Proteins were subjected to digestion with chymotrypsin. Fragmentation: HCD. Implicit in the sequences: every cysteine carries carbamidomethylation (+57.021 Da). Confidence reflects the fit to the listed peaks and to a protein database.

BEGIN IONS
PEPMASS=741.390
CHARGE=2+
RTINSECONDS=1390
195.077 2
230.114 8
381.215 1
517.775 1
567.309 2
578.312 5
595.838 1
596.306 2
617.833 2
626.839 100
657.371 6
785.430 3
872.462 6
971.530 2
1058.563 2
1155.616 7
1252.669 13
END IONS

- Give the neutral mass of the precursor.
  Take the m/z, subtract 1.00728, multiply what remains by 2, and you get 1480.765 Da.

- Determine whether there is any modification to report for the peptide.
  None to report.

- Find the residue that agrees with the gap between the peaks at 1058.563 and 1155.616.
  Here the gap is 97.053, a match for proline (P) with its residue mass of 97.053.

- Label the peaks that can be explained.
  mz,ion
626.839,y13(2+)
1252.669,y13
230.114,b2
1155.616,y12
872.462,y9
657.371,y6
578.312,y12(2+)
785.430,y8
1058.563,y11
617.833,y13-H2O(2+)
971.530,y10
381.215,int. PPSV

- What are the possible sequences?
  TQPPSVSGAPGQRVT
ID confidence: very high, 99%